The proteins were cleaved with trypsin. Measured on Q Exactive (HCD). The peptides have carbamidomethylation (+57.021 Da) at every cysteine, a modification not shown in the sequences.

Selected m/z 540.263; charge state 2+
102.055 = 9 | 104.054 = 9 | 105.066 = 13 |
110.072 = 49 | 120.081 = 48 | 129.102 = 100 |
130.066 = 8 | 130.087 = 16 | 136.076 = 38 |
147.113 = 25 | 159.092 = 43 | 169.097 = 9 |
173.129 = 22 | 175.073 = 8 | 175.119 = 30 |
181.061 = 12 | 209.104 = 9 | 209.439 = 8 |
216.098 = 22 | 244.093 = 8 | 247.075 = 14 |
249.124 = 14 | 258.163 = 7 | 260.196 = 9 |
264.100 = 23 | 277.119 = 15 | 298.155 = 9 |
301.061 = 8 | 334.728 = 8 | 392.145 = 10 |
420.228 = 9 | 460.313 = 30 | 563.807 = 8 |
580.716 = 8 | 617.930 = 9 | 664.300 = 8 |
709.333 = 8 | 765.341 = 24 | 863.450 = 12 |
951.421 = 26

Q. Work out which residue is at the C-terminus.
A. It is lysine (K).

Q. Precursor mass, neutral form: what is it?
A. 1078.511 Da, calculated as (m/z − 1.00728) × 2.

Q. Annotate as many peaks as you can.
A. 147.113 = y1 +K, 420.228 = y3 +SW, 664.300 = y5 +ED, 765.341 = y6 +T, 951.421 = y7 +W, 129.102 = y1-H2O, 130.087 = y1-NH3, 298.155 = b2-NH3, 102.055 = imm(E), 159.092 = imm(W)

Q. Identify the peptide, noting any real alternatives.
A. KWTEDSWK, probability 0.99

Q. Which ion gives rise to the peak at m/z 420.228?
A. At m/z 420.228: y3, corresponding to the last 3 residues (SWK), charge 1+.

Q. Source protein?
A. Poly(A)-specific ribonuclease PARN (PARN, O95453), residues 525 to 532.

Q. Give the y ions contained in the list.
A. y1, y3, y5, y6 and y7.

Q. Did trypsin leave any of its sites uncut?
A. Missed cleavages: 1; C-terminal to K1.